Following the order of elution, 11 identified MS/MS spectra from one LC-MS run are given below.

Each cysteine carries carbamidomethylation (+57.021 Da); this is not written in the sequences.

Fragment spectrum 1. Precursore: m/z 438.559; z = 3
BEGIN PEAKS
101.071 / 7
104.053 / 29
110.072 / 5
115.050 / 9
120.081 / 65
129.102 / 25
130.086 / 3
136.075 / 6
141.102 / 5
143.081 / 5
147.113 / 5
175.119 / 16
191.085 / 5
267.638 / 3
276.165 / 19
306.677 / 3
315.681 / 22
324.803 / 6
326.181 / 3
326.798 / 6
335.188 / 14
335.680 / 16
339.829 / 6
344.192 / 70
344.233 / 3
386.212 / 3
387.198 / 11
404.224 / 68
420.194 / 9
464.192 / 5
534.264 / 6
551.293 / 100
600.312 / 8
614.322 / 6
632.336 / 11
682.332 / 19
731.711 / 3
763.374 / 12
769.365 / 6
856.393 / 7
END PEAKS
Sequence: KSK(+114.04)SSMFQTR (prob. 90%) or K(+114.04)SKSSMFQTR (prob. 5%)
Same sequence; the site is what is uncertain.
Monoisotopic mass: 1312.6558 Da
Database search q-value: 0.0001
Peak assignments, taking the likeliest candidate:
  551.293 y4
  404.224 y3
  120.081 F immonium
  104.053 M immonium
  276.165 y2
  682.332 y5
  175.119 y1
  763.374 b6
  387.198 y3-NH3
  632.336 b5
  420.194 y7-NH3 2+
  101.071 Q immonium
  856.393 y7
  534.264 y4-NH3
  769.365 y6
  614.322 b5-H2O
  267.638 y4-NH3 2+
  386.212 y3-H2O

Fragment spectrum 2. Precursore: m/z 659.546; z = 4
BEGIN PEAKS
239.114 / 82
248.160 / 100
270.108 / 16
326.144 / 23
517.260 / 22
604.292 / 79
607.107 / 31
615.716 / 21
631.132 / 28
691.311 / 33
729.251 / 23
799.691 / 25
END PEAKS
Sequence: THSTHPDDEDSGPYK(+114.04)HISPGDTK (prob. 90%)
Monoisotopic mass: 2634.1583 Da
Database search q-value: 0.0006
Peak assignments:
  248.160 y2
  239.114 b2
  604.292 y6
  691.311 y18 3+
  799.691 y21 3+
  326.144 b3
  517.260 y5
  270.108 int(PGD)

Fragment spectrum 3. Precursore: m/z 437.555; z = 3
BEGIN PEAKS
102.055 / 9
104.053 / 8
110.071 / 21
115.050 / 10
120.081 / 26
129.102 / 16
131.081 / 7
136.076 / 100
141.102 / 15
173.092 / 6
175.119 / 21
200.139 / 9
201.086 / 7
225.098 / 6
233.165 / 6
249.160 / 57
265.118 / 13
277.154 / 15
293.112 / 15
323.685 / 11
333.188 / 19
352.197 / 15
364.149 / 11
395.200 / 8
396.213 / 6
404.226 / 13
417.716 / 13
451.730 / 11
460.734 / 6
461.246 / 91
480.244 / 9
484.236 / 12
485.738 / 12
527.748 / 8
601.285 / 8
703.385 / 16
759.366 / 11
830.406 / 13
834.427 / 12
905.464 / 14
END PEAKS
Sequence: LYEAMK(+114.04)GAGTR (prob. 99%)
Monoisotopic mass: 1309.6449 Da
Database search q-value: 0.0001
Peak assignments:
  136.076 Y immonium
  461.246 y5
  249.160 a2
  175.119 y1
  333.188 y3
  703.385 y6
  277.154 b2
  293.112 int(YE)
  352.197 y6 2+
  905.464 y8
  265.118 int(YE-CO)
  404.226 y4
  417.716 y7 2+
  834.427 y7
  364.149 int(YEA)
  102.055 E immonium
  104.053 M immonium
  201.086 int(EA)
  173.092 int(EA-CO)

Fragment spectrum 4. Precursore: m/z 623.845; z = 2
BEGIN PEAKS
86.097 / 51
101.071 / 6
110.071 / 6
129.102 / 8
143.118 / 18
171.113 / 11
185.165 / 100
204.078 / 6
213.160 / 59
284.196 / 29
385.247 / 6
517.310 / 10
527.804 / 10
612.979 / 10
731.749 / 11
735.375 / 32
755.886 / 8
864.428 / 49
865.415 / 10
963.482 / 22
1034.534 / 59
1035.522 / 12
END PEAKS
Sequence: LVAVESMK(+114.04)QK (prob. 95%)
Monoisotopic mass: 1245.6751 Da
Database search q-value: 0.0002
Peak assignments:
  185.165 a2
  1034.534 y8
  213.160 b2
  86.097 L/I immonium
  864.428 y6
  735.375 y5
  284.196 b3
  963.482 y7
  143.118 int(VA-CO)
  171.113 int(VA)
  517.310 y3
  129.102 y1-H2O
  101.071 Q immonium

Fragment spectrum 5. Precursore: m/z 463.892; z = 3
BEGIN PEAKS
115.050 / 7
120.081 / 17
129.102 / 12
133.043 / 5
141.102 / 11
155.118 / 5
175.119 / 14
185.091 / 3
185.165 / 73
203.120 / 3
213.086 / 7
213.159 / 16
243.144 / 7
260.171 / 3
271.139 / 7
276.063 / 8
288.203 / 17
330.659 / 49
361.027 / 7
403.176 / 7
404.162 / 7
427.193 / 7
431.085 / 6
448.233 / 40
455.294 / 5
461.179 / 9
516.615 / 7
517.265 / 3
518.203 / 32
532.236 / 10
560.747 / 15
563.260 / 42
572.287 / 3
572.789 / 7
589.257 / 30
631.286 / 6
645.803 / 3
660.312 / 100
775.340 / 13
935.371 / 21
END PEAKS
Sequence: VIK(+114.04)CDPDCLR (prob. 99%)
Monoisotopic mass: 1388.6541 Da
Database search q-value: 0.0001
Peak assignments:
  660.312 y5
  185.165 a2
  330.659 y5 2+
  563.260 y4
  448.233 y3
  518.203 int(K(+114.04)CD)
  589.257 y8 2+
  935.371 y7
  288.203 y2
  213.159 b2
  175.119 y1
  775.340 y6
  276.063 int(CD)
  403.176 int(K(+114.04)C)
  213.086 int(DP)
  631.286 int(IK(+114.04)CD)
  455.294 b3
  133.043 C(cam) immonium
  645.803 y9 2+
  185.091 int(DP-CO)

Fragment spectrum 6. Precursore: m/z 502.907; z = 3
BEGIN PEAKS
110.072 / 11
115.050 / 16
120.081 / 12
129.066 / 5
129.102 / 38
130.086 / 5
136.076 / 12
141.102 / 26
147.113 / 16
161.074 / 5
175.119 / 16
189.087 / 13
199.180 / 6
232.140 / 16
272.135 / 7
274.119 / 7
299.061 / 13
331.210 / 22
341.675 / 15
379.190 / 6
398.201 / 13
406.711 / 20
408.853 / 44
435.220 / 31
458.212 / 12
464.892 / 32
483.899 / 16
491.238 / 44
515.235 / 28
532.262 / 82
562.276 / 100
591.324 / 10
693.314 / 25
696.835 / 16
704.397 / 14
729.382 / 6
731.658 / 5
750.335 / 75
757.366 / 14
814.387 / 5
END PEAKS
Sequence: RDWGK(+114.04)GMACVGR (prob. 99%)
Monoisotopic mass: 1505.6980 Da
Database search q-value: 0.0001
Peak assignments:
  562.276 y5
  750.335 y7
  491.238 y4
  515.235 b4
  693.314 y6
  331.210 y3
  232.140 y2
  175.119 y1
  757.366 b5
  458.212 b3
  272.135 b2
  729.382 a5
  379.190 b5 2+
  814.387 b6

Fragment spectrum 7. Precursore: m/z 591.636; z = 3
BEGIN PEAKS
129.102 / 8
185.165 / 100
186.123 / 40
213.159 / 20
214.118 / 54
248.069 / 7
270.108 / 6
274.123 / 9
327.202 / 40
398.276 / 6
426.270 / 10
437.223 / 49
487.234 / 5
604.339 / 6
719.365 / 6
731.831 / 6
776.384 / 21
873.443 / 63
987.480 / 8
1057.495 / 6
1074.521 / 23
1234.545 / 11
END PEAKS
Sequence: LVNVICSNPGDQK(+114.04)SK (prob. 99%)
Monoisotopic mass: 1771.8887 Da
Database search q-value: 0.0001
Peak assignments:
  185.165 a2
  873.443 y7
  214.118 int(VN)
  437.223 y7 2+
  186.123 int(VN-CO)
  327.202 b3
  1074.521 y9
  776.384 y6
  213.159 b2
  1234.545 y10
  426.270 b4
  274.123 int(IC)
  987.480 y8
  129.102 y1-H2O
  248.069 int(CS)
  719.365 y5
  604.339 y4
  1057.495 y9-NH3
  398.276 a4
  270.108 int(PGD)
  487.234 int(NVIC)

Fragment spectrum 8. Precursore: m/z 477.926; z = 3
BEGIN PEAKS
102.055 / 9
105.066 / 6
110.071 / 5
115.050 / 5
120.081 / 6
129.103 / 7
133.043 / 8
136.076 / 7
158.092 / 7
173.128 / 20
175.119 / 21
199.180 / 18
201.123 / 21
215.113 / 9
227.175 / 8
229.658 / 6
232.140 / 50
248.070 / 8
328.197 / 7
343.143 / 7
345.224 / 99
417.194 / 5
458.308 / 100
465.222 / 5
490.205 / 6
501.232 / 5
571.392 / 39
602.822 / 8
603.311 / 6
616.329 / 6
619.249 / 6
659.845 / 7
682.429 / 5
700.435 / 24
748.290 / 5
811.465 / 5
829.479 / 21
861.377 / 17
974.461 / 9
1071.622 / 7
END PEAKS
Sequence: ISCK(+114.04)EELLLGR (prob. 99%)
Monoisotopic mass: 1430.7551 Da
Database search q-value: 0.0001
Peak assignments:
  458.308 y4
  345.224 y3
  232.140 y2
  571.392 y5
  700.435 y6
  201.123 b2
  829.479 y7
  175.119 y1
  173.128 a2
  199.180 int(LL-CO)
  861.377 b6
  974.461 b7
  102.055 E immonium
  215.113 y2-NH3
  248.070 int(SC)
  133.043 C(cam) immonium
  227.175 int(LL)
  343.143 b3-H2O
  158.092 y1-NH3
  328.197 y3-NH3
  1071.622 y8
  659.845 y10 2+
  616.329 y9 2+
  490.205 int(SCK(+114.04))
  229.658 y4 2+
  619.249 int(SCK(+114.04)E)
  501.232 int(K(+114.04)EE)
  682.429 y6-H2O
  811.465 y7-H2O

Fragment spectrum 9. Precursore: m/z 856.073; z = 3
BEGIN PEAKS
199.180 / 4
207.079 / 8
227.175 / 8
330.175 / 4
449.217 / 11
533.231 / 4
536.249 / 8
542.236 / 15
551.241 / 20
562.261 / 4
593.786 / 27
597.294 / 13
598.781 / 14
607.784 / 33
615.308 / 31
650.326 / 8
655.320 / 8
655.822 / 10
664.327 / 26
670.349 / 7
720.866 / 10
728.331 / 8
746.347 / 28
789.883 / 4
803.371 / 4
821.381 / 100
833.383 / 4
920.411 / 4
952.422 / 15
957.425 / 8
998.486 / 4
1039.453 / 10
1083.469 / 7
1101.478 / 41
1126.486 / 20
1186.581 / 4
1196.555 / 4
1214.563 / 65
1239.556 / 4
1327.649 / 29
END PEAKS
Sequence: TDLSSHSQTSGILLSSMPSTSK(+114.04)MG (prob. 99%)
Monoisotopic mass: 2565.2051 Da
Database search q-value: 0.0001
Peak assignments:
  821.381 y7
  1214.563 b12
  1101.478 b11
  607.784 b12 2+
  615.308 int(PSTSK(+114.04))
  1327.649 b13
  746.347 int(PSTSK(+114.04)M)
  664.327 b13 2+
  551.241 b11 2+
  1126.486 y10
  952.422 y8
  542.236 b11-H2O 2+
  598.781 b12-H2O 2+
  449.217 y3
  720.866 b14 2+
  655.822 b13-H2O 2+ iso1
  1039.453 y9
  536.249 y4
  207.079 y2
  227.175 int(IL)
  655.320 b13-H2O 2+
  957.425 b9
  1083.469 b11-H2O
  562.261 int(TSK(+114.04)M)
  1196.555 b12-H2O
  330.175 int(SK(+114.04))
  199.180 int(IL-CO)
  803.371 y7-H2O

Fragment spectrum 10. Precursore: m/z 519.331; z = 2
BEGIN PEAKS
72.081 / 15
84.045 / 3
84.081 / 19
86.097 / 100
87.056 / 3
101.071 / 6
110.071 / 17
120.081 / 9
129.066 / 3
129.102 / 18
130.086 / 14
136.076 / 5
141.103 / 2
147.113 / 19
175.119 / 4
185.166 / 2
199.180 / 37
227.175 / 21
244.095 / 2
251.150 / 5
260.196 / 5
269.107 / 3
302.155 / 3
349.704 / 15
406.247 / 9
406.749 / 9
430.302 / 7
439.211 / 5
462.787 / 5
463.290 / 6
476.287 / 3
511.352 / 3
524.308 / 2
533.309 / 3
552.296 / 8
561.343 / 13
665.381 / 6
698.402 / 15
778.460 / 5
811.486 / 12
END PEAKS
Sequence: LLIHMGLLK (prob. 99%)
Monoisotopic mass: 1036.6467 Da
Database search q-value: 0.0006
Peak assignments:
  86.097 L/I immonium
  199.180 a2
  227.175 b2
  84.081 K-NH3 immonium
  147.113 y1
  129.102 y1-H2O
  110.071 H immonium
  698.402 y6
  349.704 y6 2+
  130.086 y1-NH3
  561.343 y5
  811.486 y7
  406.749 y7 2+ iso1
  406.247 y7 2+
  430.302 y4
  665.381 b6
  439.211 int(IHMG)
  251.150 int(IH)
  462.787 y8 2+
  260.196 y2
  778.460 b7
  302.155 int(MGL)
  269.107 int(HM)

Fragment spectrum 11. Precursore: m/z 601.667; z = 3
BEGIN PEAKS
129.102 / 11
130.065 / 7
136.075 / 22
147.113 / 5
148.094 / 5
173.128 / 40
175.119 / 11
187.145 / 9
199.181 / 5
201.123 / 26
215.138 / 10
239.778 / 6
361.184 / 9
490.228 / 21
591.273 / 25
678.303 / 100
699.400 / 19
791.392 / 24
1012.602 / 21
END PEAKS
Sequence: SLIK(+114.04)TLELISTEGER (prob. 99%)
Monoisotopic mass: 1801.9785 Da
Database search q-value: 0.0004
Peak assignments:
  678.303 y6
  173.128 a2
  201.123 b2
  591.273 y5
  791.392 y7
  1012.602 b8
  490.228 y4
  175.119 y1
  215.138 int(TL)
  361.184 y3
  187.145 int(TL-CO)

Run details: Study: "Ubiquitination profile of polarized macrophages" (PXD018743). Species sampled: Mus musculus. The sample: material: macrophages; treatment: interleukin-4; extract: K-ε-GG ubiquitin remnant peptide enrichment. For digestion, trypsin was used. Instrument: Q Exactive, HCD.